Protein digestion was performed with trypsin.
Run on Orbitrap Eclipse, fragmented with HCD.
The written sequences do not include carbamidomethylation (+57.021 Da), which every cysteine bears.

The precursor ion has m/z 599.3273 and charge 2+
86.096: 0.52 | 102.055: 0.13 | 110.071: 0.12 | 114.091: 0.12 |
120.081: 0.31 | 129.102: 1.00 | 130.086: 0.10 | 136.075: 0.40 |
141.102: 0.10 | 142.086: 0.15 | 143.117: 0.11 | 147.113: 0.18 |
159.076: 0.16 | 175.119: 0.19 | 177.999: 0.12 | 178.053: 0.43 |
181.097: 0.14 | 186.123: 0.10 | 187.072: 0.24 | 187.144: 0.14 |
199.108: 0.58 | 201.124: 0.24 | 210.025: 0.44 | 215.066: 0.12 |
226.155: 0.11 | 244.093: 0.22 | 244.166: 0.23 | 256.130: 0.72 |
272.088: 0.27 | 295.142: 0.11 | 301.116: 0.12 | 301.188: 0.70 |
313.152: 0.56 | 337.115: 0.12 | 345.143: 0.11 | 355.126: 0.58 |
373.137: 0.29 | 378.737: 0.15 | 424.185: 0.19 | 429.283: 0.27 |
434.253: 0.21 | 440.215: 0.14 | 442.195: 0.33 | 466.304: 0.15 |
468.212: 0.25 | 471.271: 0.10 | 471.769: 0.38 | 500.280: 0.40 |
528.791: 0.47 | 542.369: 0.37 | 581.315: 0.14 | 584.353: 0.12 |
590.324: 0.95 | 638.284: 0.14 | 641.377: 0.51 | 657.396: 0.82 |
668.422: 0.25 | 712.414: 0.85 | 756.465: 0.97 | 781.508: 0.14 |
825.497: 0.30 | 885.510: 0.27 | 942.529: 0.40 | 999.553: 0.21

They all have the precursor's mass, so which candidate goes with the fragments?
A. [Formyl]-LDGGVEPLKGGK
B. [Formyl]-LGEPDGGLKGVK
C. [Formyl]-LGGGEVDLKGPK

Answer: C

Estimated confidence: 90%
Peaks accounted for: 147.113 -> y1+ +K | 244.166 -> y2+ +P | 301.188 -> y3+ +G | 429.283 -> y4+ +K | 542.369 -> y5+ +L | 657.396 -> y6+ +D | 756.465 -> y7+ +V | 378.737 -> y7++ | 885.510 -> y8+ +E | 942.529 -> y9+ +G | 471.769 -> y9++ | 999.553 -> y10+ +G | 500.280 -> y10++ | 528.791 -> y11++ +G | 142.086 -> b1+ +[Formyl]-L | 199.108 -> b2+ +G | 256.130 -> b3+ +G | 313.152 -> b4+ +G | 442.195 -> b5+ +E | 129.102 -> y1-H2O+ | 130.086 -> y1-NH3+ | 226.155 -> y2-H2O+ | 434.253 -> y8-H2O++ | 181.097 -> b2-H2O+ | 295.142 -> b4-H2O+ | 424.185 -> b5-H2O+ | 638.284 -> b7-H2O+ | 114.091 -> a1+ | 590.324 -> parent-H2O++ | 159.076 -> internal GE-CO | 186.123 -> internal KG | 187.072 -> internal GE | 244.093 -> internal GGE | 301.116 -> internal GGGE | 86.096 -> imm. L/I | 102.055 -> imm. E